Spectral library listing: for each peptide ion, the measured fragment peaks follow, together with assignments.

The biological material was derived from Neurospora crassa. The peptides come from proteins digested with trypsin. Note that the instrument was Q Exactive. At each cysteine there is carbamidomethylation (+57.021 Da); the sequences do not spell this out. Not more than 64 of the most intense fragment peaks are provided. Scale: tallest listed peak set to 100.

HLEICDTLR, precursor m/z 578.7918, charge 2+
101.0720|5
102.0550|3 <Imm-E>
110.0720|100 <Imm-H>
112.0870|3 <Imm-R-17>
115.0860|4
120.0810|22
129.1020|17
130.0860|5
133.0430|3 <Imm-C(cam)>
136.0760|14
138.0660|6
142.1220|3
143.1180|5
147.1130|8
158.0920|4 <y1-17>
159.0760|4
169.1340|3
171.1130|4
175.1190|27 <y1>
178.1340|12
179.0480|3
187.1080|3
187.1440|20 <int TL-28>
191.1180|3
197.1280|3 <int TL-18>
200.1400|4
204.1350|4
206.1290|4
213.0870|3
215.1390|7 <int TL>
216.1350|3
217.1370|5
219.1140|4
223.1550|50 <a2>
234.1440|9
240.1340|3
243.1330|5 <int LE>
245.1310|10
251.1500|35 <b2>
271.1750|3 <y2-17>
286.1860|4
288.2020|3 <y2>
290.1490|8
321.1540|4
333.2150|4
334.2190|6
362.1820|16 <b3-18>
380.1930|3 <b3>
389.2500|20 <y3>
504.2760|3 <y4>
561.3170|5
562.2960|3
643.3470|3
664.3080|8 <y5>
667.3890|7
724.4100|11
773.4030|3
777.3920|19 <y6>
795.4460|9
866.4840|5
888.4270|7 <y7-18>
889.4150|3 <y7-17>
906.4350|43 <y7>
1019.5180|29 <y8>
Estimated probability: 99%